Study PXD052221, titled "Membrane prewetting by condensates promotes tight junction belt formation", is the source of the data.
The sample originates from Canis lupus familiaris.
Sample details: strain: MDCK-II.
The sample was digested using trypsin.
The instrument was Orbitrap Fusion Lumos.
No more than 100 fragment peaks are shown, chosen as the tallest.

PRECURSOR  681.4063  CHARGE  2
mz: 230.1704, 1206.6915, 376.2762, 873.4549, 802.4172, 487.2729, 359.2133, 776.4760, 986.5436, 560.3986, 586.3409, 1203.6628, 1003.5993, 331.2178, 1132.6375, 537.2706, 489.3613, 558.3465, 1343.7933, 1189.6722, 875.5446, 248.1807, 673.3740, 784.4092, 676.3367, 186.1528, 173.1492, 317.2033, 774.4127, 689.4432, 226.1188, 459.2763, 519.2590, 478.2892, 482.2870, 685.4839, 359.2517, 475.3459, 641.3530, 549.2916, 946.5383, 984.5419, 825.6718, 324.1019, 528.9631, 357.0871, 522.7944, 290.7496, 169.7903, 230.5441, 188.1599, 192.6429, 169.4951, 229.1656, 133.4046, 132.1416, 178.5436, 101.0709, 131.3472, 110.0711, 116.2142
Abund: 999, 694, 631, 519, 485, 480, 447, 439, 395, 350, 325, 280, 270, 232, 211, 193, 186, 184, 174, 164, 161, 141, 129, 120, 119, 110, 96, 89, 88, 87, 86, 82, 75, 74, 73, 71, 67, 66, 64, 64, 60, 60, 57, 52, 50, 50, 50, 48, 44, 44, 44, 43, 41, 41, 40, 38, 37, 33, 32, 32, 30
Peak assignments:
imm(Q): 101.07
cleaved tag: 230.17
a1: 331.22
b1: 359.21
y1-NH3: 359.25
y1: 376.28
a2: 459.28
b2: 487.27
y2: 489.36
a3: 558.35
y3: 560.40
b3: 586.34
b4: 673.37
y4: 689.44
y5: 776.48
b5-H2O: 784.41
b5: 802.42
b6: 873.45
y6: 875.54
b7: 986.54
y7: 1003.60
Rank 1: [+229.1629]-EQVSEAIK[+229.1629]
Estimated confidence: 98%
Modifications: a TMT 6/10/11-plex tag on the N-terminus and a TMT 6/10/11-plex tag on K8
Backbone bonds with an ion: 7 of 7
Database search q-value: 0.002
Neutral mass: 1360.798 Da